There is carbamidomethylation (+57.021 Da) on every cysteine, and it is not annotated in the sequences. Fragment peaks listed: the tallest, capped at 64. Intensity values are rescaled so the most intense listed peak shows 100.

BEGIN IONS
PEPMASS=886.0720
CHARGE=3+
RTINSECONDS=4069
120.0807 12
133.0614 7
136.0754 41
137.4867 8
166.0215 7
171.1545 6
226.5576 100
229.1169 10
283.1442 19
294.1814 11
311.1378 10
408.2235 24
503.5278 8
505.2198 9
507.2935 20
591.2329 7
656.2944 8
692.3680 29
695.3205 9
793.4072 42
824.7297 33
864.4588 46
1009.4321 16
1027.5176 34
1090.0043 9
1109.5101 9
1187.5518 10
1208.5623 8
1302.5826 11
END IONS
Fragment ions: 294.1814 [y2], 408.2235 [y3], 507.2935 [y4], 692.3680 [y6], 793.4072 [y7], 864.4588 [y8], 1027.5176 [y9], 1187.5518 [y10], 1302.5826 [y11], 311.1378 [b2], 1009.4321 [b9-H2O], 1208.5623 [b11-NH3], 283.1442 [a2], 229.1169 [internal VE], 120.0807 [F immonium], 136.0754 [Y immonium]
Candidates: {"FYANQTTNSVVEDCYATGQVNFK": "90%"}
Modified residues: only the fixed ones
Formula: C116H170N30O40S
Monoisotopic mass: 2655.1911 Da
Precursor error: +1.1 ppm
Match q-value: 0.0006
Source protein: GLUG domain-containing protein (CBS1_07545, A0ABX5QT97)
Observed mass: 2655.194 Da

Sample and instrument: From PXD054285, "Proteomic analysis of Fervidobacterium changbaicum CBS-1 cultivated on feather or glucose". Organism: Fervidobacterium changbaicum. The protease here was trypsin. MS/MS acquired on Orbitrap Exploris 480.